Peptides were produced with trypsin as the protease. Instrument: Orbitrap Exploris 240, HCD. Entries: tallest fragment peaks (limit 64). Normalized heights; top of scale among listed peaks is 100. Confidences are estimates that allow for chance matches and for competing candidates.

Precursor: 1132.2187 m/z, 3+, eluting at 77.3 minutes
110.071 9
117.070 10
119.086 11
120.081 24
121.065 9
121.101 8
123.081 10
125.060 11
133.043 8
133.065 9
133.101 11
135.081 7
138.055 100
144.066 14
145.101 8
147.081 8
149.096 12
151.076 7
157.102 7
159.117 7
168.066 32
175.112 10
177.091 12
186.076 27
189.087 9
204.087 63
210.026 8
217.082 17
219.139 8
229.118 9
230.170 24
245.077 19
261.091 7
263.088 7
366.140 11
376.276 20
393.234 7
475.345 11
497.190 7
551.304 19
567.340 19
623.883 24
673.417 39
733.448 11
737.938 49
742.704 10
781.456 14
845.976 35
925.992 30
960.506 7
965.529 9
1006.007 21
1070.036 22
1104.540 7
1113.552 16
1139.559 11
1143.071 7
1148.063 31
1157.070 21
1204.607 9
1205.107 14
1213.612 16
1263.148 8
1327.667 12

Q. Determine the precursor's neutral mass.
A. 3393.634 Da, where the mass equals 3 times (m/z − 1.00728).

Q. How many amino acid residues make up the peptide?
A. Residue count: 25.

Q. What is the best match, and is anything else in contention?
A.
#1 [+229.1629]-YGTPQK[+229.1629]LVESEC[+57.0215]C[+57.0215]QSSLVEMIFSED - 99%

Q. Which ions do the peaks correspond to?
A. 120.081 is imm(F); 133.043 is imm(C(cam)); 189.087 is int. ES-CO; 217.082 is int. ES; 229.118 is int. VE; 230.170 is whole tag; 245.077 is y2-H2O; 261.091 is int. EM; 263.088 is y2; 393.234 is b1; 497.190 is y4; 551.304 is b3; 567.340 is b6++; 623.883 is b7++; 673.417 is b8++; 737.938 is b9++; 781.456 is b10++; 845.976 is b11++; 925.992 is b12++; 1006.007 is b13++; 1070.036 is b14++; 1104.540 is b15-H2O++; 1113.552 is b15++; 1148.063 is b16-H2O++; 1157.070 is b16++; 1204.607 is b17-H2O++; 1205.107 is b17-NH3++; 1213.612 is b17++; 1263.148 is b18++; 1327.667 is b19++

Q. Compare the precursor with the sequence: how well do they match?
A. The theoretical m/z is 1132.2134, which gives an error of +4.7 ppm.

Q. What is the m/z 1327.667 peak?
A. Peak at m/z 1327.667, assigned b19++: the first 19 residues (YGTPQKLVESECCQSSLVE), charge 2+.